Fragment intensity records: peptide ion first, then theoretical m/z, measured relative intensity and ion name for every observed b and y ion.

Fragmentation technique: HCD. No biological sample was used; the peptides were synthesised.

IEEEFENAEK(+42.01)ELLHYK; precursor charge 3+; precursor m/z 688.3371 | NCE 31
mz 147.113 abund 420 (y(1)+)
mz 243.134 abund 1000 (b(2)+)
mz 310.176 abund 410 (y(2)+)
mz 372.177 abund 80 (b(3)+)
mz 447.235 abund 640 (y(3)+)
mz 560.319 abund 260 (y(4)+)
mz 643.841 abund 100 (y(10)++)
mz 673.403 abund 260 (y(5)+)
mz 708.362 abund 90 (y(11)++)
mz 781.896 abund 460 (y(12)++)
mz 802.446 abund 470 (y(6)+)
mz 846.417 abund 270 (y(13)++)
mz 910.939 abund 510 (y(14)++)
mz 972.551 abund 580 (y(7)+)
mz 975.460 abund 140 (y(15)++)
mz 1101.594 abund 580 (y(8)+)
mz 1172.631 abund 430 (y(9)+)
mz 1286.674 abund 520 (y(10)+)
mz 1415.717 abund 120 (y(11)+)

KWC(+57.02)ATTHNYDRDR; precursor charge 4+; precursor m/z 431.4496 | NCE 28
mz 175.119 abund 368 (y(1)+)
mz 223.627 abund 211 (y(3)++)
mz 290.146 abund 35 (y(2)+)
mz 324.152 abund 35 (b(5)++)
mz 325.818 abund 509 (y(7)+++)
mz 359.500 abund 175 (y(8)+++)
mz 362.672 abund 123 (y(5)++)
mz 393.183 abund 35 (y(9)+++)
mz 416.862 abund 35 (y(10)+++)
mz 419.694 abund 790 (y(6)++)
mz 446.247 abund 35 (y(3)+)
mz 470.206 abund 368 (y(11)+++)
mz 475.212 abund 123 (b(3)+)
mz 488.223 abund 1000 (y(7)++)
mz 532.232 abund 351 (y(12)+++)
mz 538.747 abund 719 (y(8)++)
mz 546.249 abund 140 (b(4)+)
mz 589.271 abund 614 (y(9)++)
mz 624.789 abund 982 (y(10)++)
mz 704.805 abund 649 (y(11)++)
mz 724.337 abund 18 (y(5)+)
mz 748.345 abund 35 (b(6)+)

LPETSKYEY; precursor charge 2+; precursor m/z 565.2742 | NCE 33
mz 182.081 abund 190 (y(1)+)
mz 211.144 abund 80 (b(2)+)
mz 311.124 abund 20 (y(2)+)
mz 340.187 abund 40 (b(3)+)
mz 441.234 abund 10 (b(4)+)
mz 474.187 abund 30 (y(3)+)
mz 508.732 abund 1000 (y(8)++)
mz 602.282 abund 70 (y(4)+)
mz 656.361 abund 30 (b(6)+)
mz 689.314 abund 120 (y(5)+)
mz 790.362 abund 310 (y(6)+)
mz 819.425 abund 20 (b(7)+)
mz 919.404 abund 240 (y(7)+)
mz 948.467 abund 30 (b(8)+)
mz 1016.457 abund 130 (y(8)+)